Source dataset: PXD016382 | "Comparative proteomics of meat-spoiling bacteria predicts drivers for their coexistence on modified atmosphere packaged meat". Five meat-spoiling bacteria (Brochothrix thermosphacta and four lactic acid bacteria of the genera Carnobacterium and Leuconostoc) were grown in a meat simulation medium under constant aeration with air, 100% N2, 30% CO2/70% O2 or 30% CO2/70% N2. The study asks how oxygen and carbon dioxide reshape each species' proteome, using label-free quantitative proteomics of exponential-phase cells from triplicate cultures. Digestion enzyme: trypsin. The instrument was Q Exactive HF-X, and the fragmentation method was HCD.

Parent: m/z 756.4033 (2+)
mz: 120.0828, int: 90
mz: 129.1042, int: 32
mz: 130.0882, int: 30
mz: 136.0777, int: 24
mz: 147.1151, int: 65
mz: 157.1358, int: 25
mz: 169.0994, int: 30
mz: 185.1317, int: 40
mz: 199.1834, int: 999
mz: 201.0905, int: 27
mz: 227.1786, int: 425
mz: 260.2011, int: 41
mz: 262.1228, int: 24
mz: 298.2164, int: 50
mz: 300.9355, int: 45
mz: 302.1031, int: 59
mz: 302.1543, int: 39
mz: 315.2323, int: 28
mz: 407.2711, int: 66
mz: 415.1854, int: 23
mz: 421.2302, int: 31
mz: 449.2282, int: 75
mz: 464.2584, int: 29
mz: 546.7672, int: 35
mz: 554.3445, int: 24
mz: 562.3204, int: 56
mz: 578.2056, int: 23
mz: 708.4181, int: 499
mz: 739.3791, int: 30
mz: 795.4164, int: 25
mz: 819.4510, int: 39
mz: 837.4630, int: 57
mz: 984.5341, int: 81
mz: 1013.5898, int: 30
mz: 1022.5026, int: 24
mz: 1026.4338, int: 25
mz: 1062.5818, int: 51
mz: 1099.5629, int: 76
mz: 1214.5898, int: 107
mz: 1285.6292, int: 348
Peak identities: 199.1834 a(2) | 708.4181 y(6) | 227.1786 b(2) | 1285.6292 y(11) | 1214.5898 y(10) | 120.0828 Imm-F | 984.5341 y(8) | 1099.5629 y(9) | 449.2282 internal-PGFF | 407.2711 y(3) | 147.1151 y(1) | 302.1031 internal-ADD | 837.4630 y(7) | 298.2164 b(3) | 260.2011 y(2) | 185.1317 internal-IA | 819.4510 y(7)-H2O | 302.1543 internal-PGF | 129.1042 y(1)-H2O | 130.0882 y(1)-NH3 | 157.1358 internal-IA-CO | 554.3445 y(4) | 415.1854 internal-IADD
Candidate sequences:
#1 IIADDFEPGFFIK | very strong, 99%
Modified residues: none
Molecular formula: C74H106N14O20
Monoisotopic mass: 1510.7708 Da
Share of listed intensity explained: 86%
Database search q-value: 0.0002
Source protein: Beta-hydroxyacid dehydrogenase (Acts on 3-hydroxypropionate with NADP) (ohaC, A0A1D2LZN7)
Residues: 223-235
Organism: Brochothrix thermosphacta
Residues the ladder does not order: P8-G9